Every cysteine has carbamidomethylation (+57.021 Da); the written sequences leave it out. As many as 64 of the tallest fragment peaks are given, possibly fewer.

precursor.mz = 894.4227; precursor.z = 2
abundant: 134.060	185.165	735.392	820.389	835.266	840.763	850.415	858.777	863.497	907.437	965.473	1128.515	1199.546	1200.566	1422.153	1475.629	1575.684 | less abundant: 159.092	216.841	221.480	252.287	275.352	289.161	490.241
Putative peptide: LVTGSMAYDDIWFGGR
Confidence in the match: 90%
Chemical formula: C81H118N20O24S
Monoisotopic mass: 1786.8349 Da
Precursor error: -2.2 ppm
Intensity explained: 34%
Bonds covered: 6 of 15
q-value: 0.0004
Neutral mass: 1786.831 Da
Labelled peaks: 159.092 [imm. W] | 185.165 [a2] | 289.161 [y3] | 735.392 [y6] | 850.415 [y7] | 1128.515 [y9] | 1199.546 [y10] | 1575.684 [y14]

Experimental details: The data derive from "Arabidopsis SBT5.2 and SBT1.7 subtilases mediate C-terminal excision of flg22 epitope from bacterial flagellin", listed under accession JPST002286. Sample conditions: organism: Arabidopsis thaliana; strain: Columbia; material: native 2D gel piece of submerged culture medium; genotype: wild type; medium: B5 liquid medium with 1% sucrose; extract: in-gel Lys-C/trypsin digest. Digestion was done with trypsin. Peptides were fragmented with HCD and the spectra were recorded on Q Exactive.